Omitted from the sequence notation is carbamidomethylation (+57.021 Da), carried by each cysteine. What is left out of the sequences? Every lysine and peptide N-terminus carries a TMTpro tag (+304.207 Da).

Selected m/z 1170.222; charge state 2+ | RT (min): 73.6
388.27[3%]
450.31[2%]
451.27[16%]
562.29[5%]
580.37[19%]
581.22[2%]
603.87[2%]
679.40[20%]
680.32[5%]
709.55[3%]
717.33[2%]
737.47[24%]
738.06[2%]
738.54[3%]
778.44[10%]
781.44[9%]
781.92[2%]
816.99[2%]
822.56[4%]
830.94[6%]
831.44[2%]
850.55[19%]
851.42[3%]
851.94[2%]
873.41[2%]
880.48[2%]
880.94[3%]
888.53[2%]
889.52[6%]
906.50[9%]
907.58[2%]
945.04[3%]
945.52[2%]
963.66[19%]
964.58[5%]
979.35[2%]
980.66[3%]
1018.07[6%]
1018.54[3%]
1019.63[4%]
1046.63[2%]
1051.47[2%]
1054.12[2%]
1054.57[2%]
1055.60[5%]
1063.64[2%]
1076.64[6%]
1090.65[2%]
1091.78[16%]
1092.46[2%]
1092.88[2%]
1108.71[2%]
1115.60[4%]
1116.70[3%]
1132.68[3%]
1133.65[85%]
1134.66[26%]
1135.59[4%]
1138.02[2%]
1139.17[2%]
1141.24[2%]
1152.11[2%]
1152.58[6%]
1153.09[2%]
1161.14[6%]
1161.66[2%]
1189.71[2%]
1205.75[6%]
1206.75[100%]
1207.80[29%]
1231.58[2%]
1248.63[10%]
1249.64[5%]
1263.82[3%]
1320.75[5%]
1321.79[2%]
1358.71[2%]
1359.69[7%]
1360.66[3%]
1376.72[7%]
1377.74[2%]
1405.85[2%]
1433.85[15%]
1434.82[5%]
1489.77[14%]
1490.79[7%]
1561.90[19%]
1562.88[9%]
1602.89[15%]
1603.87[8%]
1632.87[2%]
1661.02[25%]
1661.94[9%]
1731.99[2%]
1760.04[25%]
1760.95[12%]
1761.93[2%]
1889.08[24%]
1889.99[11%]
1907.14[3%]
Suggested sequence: KILQDGGLQVVEK - 99%
Modified residues: only the fixed ones | Matched intensity: 85% | Protein: D-3-phosphoglycerate dehydrogenase (PHGDH, O43175) | Residues: 21-33 | Protein's organism: Homo sapiens
Peak annotations: 451.27 y1, 562.29 y2-H2O, 580.37 y2, 581.22 y2 isotope, 679.40 y3, 680.32 y3 isotope, 709.55 a1, 737.47 b1, 778.44 y4, 781.44 b9++, 822.56 a2, 850.55 b2, 851.42 b2 isotope, 888.53 y5-H2O, 889.52 y5-NH3, 906.50 y5, 907.58 y5 isotope, 963.66 b3, 964.58 b3 isotope, 1019.63 y6, 1076.64 y7, 1091.78 b4, 1115.60 y8-H2O, 1133.65 y8, 1134.66 y8 isotope, 1161.14 precursor-H2O++, 1189.71 b5-NH3, 1206.75 b5, 1207.80 b5 isotope, 1248.63 y9, 1249.64 y9 isotope, 1263.82 b6, 1320.75 b7, 1321.79 b7 isotope, 1358.71 y10-H2O, 1359.69 y10-NH3, 1360.66 y10-NH3 isotope, 1376.72 y10, 1377.74 y10 isotope, 1405.85 a8, 1433.85 b8, 1434.82 b8 isotope, 1489.77 y11, 1490.79 y11 isotope, 1561.90 b9, 1562.88 b9 isotope, 1602.89 y12, 1603.87 y12 isotope, 1661.02 b10, 1661.94 b10 isotope, 1760.04 b11, 1760.95 b11 isotope, 1889.08 b12, 1889.99 b12 isotope

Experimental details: The sample originates from Homo sapiens. Conditions of this sample: strain: Ramos; material: cells; extract: streptavidin enrichment of probe-labelled proteins (protein-directed ABPP); method: TMT multiplex, MS3, Orbitrap; multiplexed conditions: DMSO or competitors FWG-1A, FWG-1B, FWG-2A, FWG-2B (50 µM, 3 h) followed by alkyne probes FWG-3A, FWG-3B, FWG-4A, FWG-4B (10 µM, 1 h); fraction: 09. The protease used was trypsin. Peptides were fragmented with CID. MS2 resolution: low (0.5 m/z tolerance).